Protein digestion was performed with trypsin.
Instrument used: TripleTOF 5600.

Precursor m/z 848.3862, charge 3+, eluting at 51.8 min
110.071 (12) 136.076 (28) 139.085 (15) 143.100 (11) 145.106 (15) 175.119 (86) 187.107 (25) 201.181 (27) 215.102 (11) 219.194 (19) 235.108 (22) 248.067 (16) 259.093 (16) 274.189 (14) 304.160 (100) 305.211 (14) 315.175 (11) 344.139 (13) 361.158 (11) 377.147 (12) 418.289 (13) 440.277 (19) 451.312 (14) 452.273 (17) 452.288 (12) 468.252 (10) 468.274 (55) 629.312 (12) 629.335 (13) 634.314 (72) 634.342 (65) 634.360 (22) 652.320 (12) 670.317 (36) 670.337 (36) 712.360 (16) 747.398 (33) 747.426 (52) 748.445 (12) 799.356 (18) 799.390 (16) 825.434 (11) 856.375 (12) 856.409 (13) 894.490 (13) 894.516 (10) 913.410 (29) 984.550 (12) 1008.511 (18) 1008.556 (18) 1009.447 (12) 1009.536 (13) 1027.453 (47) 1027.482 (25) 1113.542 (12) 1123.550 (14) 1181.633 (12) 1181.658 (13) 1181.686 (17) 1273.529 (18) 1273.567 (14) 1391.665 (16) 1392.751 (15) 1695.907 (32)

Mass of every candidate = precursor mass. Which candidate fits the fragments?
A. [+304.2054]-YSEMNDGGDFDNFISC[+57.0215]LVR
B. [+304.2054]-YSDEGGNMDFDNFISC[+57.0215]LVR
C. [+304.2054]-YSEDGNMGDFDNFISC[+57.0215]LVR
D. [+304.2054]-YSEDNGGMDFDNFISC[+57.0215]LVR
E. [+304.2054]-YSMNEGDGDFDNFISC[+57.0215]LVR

Candidate B, [+304.2054]-YSDEGGNMDFDNFISC[+57.0215]LVR. Compare the matched b and y ions: 9 for A, 14 for B, 11 for C, 12 for D and 9 for E.

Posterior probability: 99%
Explained peaks: 175.119 y1, 274.189 y2, 634.342 y5, 747.426 y6, 894.490 y7, 1008.511 y8, 1123.550 y9, 468.274 b1, 670.337 b3, 799.390 b4, 856.409 b5, 913.410 b6, 1027.453 b7, 1273.529 b9, 652.320 b3-H2O, 1009.447 b7-H2O, 440.277 a1, 377.147 int. FDN, 136.076 Imm-Y, 305.211 cleaved tag